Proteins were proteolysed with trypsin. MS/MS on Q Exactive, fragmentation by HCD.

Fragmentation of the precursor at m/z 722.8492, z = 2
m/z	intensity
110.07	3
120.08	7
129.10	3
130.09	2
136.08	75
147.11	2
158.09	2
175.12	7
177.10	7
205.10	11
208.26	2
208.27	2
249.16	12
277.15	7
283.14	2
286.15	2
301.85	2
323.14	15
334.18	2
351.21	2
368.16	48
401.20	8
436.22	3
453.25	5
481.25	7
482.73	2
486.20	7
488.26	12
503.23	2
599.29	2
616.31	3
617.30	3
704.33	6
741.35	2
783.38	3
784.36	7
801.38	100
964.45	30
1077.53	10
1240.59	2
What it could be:
  GFYLYPSEGQQR (0.99)
Modified residues: none; Molecular formula: C66H93N17O20; Error: +3.9 ppm; Intensity explained: 87%; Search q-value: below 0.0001; Order taken from the database: G1-F2, G9-Q11
Explained peaks: 120.08 imm. F; 136.08 imm. Y; 158.09 y_1-NH3; 175.12 y_1; 177.10 a_2; 205.10 b_2; 249.16 int(YL-CO); 277.15 int(YL); 286.15 y_2-NH3; 368.16 b_3; 401.20 y_7^2; 453.25 a_4; 481.25 b_4; 482.73 y_8^2; 488.26 y_4; 599.29 y_5-H2O; 617.30 y_5; 704.33 y_6; 783.38 y_7-H2O; 784.36 y_7-NH3; 801.38 y_7; 964.45 y_8; 1077.53 y_9; 1240.59 y_10